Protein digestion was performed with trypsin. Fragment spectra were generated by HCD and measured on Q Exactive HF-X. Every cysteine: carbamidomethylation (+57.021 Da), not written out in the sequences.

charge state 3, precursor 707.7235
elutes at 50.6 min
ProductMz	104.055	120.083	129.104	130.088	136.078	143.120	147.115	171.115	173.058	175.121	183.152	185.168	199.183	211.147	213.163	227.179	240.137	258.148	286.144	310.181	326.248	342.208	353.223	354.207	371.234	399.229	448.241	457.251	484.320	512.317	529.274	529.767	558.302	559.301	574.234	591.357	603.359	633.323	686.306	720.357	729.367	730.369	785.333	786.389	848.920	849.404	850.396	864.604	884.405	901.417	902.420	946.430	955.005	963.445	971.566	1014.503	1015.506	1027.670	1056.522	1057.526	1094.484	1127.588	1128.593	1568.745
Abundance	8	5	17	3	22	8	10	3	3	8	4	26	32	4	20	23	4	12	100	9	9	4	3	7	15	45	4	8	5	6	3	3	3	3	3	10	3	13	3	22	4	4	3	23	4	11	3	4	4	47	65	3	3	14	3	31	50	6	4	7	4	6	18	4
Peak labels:
m/z 175.12: y1 +R
m/z 448.24: y3 +CI
m/z 633.32: y5 +GQ
m/z 720.36: y6 +S
m/z 849.40: y7 +E
m/z 963.45: y8 +N
m/z 1094.48: y9 +M
m/z 1568.75: y13
m/z 848.92: y14++ +K
m/z 955.01: y16++ +LV
m/z 213.16: b2 +VL
m/z 326.25: b3 +L
m/z 864.60: b8
m/z 1027.67: b9 +Y
m/z 185.17: a2
m/z 104.06: immonium M
m/z 136.08: immonium Y
First choice: VLLVKPLTYMNESGQCIR
Confidence: near certain, 99%
Mods: only the fixed ones; Mass error: +17.2 ppm; Matched intensity: 22%; Protein: Peptidyl-tRNA hydrolase (pth, A0A1D2L0H7); Residues whose order the peaks leave open: V1-L2, P6-T8, G14-Q15, C16-I17
Likely also present: GDILIDGGNTFYK (2+, m/z 706.87): y1 147.12, b2 173.06, b3 286.14, y2 310.18, b4 399.23, y3 457.25, b5 512.32, y4 558.30, y6 729.37, y7 786.39, y8 901.42, y9 1014.50, y10 1127.59